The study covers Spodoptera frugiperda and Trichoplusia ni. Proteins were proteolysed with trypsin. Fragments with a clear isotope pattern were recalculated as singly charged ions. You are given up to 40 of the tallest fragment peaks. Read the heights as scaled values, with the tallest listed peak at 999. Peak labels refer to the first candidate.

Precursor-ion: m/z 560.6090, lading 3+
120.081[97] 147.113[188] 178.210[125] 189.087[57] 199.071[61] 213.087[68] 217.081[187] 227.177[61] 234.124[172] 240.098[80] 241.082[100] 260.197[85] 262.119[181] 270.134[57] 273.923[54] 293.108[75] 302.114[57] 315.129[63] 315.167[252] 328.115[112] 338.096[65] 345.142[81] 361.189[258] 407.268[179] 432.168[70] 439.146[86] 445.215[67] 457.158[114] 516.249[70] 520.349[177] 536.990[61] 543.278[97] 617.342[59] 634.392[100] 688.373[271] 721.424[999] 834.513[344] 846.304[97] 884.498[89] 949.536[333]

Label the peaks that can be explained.
  120.081 Imm-F
  147.113 y1
  189.087 internal ES-CO
  199.071 internal ES-H2O
  217.081 internal ES
  241.082 b2-H2O
  260.197 y2
  315.167 internal LSN
  328.115 b3-H2O
  345.142 internal SEQ
  407.268 y3
  457.158 b4-H2O
  520.349 y4
  634.392 y5
  721.424 y6
  834.513 y7
  846.304 b7
  949.536 y8

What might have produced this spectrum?
EESEQQDLSNLFLK (prob. 99%)